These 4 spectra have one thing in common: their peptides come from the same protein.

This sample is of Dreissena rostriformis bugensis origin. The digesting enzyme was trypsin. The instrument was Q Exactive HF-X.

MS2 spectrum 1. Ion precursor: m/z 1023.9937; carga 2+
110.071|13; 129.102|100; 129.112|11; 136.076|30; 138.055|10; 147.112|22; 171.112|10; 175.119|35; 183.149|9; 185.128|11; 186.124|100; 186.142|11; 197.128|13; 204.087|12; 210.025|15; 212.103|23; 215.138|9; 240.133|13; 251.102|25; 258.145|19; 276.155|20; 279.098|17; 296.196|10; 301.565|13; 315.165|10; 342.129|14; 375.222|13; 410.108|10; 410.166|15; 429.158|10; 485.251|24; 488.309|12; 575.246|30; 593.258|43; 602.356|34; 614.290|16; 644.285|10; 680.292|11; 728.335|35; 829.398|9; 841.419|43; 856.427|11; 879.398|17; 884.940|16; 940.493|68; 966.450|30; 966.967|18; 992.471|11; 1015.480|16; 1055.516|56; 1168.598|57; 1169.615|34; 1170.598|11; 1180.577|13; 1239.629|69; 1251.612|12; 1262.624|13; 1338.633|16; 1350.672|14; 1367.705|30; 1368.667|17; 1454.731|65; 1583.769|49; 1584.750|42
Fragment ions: y1 +R (175.119); y3 +YF (485.251); y4 +E (614.290); y5 +N (728.335); y6 +L (841.419); y7 +V (940.493); y8 +D (1055.516); y9 +L (1168.598); y10 +A (1239.629); y11 +Q (1367.705); y12 +S (1454.731); y13 +E (1583.769); y14^2 +K (856.427); y15^2 +G (884.940); b2 +DY (279.098); b5 +GKE (593.258); b6 +S (680.292); b8 +QA (879.398); b9 +L (992.471); y11-17 (1350.672); b5-18 (575.246); a2 (251.102); parent-17^2 (1015.480); AL internal (185.128); GK internal (186.124); KE-18 internal (240.133); KE internal (258.145); GKE internal (315.165); imm R (129.112); imm Y (136.076)
Likeliest peptide: DYGKESQALDVLNEYFR (confident)

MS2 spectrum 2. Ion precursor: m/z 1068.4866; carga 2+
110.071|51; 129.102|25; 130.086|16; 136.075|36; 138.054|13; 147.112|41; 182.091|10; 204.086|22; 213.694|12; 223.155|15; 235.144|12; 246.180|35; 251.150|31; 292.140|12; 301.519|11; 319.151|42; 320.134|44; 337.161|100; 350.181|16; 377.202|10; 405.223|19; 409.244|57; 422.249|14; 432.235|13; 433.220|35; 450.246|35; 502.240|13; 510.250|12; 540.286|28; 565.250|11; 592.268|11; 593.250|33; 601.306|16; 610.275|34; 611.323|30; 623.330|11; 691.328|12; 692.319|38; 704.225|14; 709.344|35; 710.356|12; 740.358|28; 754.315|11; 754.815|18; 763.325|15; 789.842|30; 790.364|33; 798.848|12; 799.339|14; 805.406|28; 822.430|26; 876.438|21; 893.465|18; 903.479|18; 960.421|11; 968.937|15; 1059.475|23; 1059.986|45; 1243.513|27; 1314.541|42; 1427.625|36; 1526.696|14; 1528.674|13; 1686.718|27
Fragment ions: y1 +K (147.112); y2 +V (246.180); y3 +Y (409.244); y4 +M (540.286); y5 +A (611.323); y6 +E (740.358); y10 (1243.513); y11 +A (1314.541); y12 +L (1427.625); y13 +V (1526.696); y14 +C[Carbamidomethyl] (1686.718); y16^2 +HL (968.937); b3 +QAH (337.161); b4 +L (450.246); b5 +C[Carbamidomethyl] (610.275); b6 +V (709.344); b7 +L (822.430); b8 +A (893.465); b13^2 (763.325); b14^2 +A (798.848); y1-18 (129.102); y1-17 (130.086); y16-17^2 (960.421); b2-18 (182.091); b3-18 (319.151); b3-17 (320.134); b4-18 (432.235); b4-17 (433.220); b5-18 (592.268); b5-17 (593.250); b6-18 (691.328); b6-17 (692.319); b7-17 (805.406); b8-17 (876.438); b13-18^2 (754.315); b13-17^2 (754.815); b14-18^2 (789.842); a4 (422.249); parent-18^2 (1059.475); HL-28 internal (223.155); HL internal (251.150); HLC[Carbamidomethyl]V internal (510.250); imm H (110.071); imm Y (136.075)
Likeliest peptide: QAHLC[Carbamidomethyl]VLANNC[Carbamidomethyl]DEAMYVK (confident)

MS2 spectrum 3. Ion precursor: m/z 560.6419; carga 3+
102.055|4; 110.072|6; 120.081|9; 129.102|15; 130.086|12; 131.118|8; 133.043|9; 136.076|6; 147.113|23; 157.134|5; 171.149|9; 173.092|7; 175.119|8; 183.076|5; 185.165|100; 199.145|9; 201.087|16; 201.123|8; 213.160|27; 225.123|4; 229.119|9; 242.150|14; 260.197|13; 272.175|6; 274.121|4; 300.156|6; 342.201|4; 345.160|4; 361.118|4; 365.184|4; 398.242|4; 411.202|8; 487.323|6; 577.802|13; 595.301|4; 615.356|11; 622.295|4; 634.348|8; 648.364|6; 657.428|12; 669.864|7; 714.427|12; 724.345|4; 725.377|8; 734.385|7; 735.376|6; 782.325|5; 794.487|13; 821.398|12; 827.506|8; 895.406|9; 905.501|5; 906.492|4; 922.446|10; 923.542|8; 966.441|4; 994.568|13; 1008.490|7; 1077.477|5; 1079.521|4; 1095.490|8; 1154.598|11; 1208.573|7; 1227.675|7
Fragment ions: y1 +K (147.113); y2 +I (260.197); y4 +NL (487.323); y6 +GI (657.428); y7 +H (794.487); y9 +AE (994.568); y10 +C[Carbamidomethyl] (1154.598); y10^2 (577.802); y11^2 +L (634.348); y12^2 +A (669.864); y13^2 +E (734.385); b2 +LV (213.160); b3 +E (342.201); y1-18 (129.102); y1-17 (130.086); y13-18^2 (725.377); a2 (185.165); EA-28 internal (173.092); EA-18 internal (183.076); EA internal (201.087); VE-28 internal (201.123); VE internal (229.119); LC[Carbamidomethyl] internal (274.121); VEA internal (300.156); ALC[Carbamidomethyl] internal (345.160); C[Carbamidomethyl]AE internal (361.118); GINL internal (398.242); imm E (102.055); imm H (110.072); imm C(cam) (133.043)
Likeliest peptide: LVEALC[Carbamidomethyl]AEHGINLIK (confident)
Probable second peptide in the scan: IQIVGDDLLVTNPKR (3+, m/z 560.99): y1 (175.119); b2 (242.150); y5 (615.356); y6 (714.427); y7 (827.506); y11 (1227.675)

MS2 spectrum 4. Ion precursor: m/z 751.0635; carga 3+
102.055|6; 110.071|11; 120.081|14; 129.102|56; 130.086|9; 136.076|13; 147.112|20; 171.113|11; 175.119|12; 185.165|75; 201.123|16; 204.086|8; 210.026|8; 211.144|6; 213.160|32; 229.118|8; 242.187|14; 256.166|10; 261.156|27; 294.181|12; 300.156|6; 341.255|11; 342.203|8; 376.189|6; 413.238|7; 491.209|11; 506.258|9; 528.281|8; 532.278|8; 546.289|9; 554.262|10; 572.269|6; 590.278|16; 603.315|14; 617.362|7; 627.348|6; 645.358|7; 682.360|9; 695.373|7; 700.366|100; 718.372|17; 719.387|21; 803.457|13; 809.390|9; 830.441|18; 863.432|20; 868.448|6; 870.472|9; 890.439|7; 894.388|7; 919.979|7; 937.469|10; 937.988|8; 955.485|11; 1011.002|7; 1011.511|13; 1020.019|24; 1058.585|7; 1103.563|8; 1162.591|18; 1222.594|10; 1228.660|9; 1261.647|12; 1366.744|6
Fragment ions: y1 +K (147.112); y2 +N (261.156); y4 +DD (491.209); y5 +V (590.278); y6 +K (718.372); y9 +NLI (1058.585); y15^2 (863.432); y16^2 +L (919.979); y17^2 +A (955.485); y18^2 +E (1020.019); b2 +LV (213.160); b3 +E (342.203); b4 +A (413.238); y1-18 (129.102); y1-17 (130.086); y5-18 (572.269); y6-18 (700.366); y18-18^2 (1011.002); y18-17^2 (1011.511); a2 (185.165); GI internal (171.113); VE-28 internal (201.123); VE internal (229.118); VEA internal (300.156); imm E (102.055); imm H (110.071)
Likeliest peptide: LVEALC[Carbamidomethyl]AEHGINLIKVDDNK (confident)
Probable second peptide in the scan: LKVYEGIPPPFDK (2+, m/z 751.92): b2 (242.187); b3 (341.255); y4 (506.258); y5 (603.315); y8 (870.472); y11 (1261.647)

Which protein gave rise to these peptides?
40S ribosomal protein S12 (DPMN_089879, A0A9D4KXU1, Dreissena polymorpha).

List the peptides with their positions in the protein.
QAHLCVLANNCDEAMYVK (57-74), LVEALCAEHGINLIK (75-89), LVEALCAEHGINLIKVDDNK (75-94), DYGKESQALDVLNEYFR (124-140).

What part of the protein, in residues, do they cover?
Residue count: 55 covered of 143 total (38%).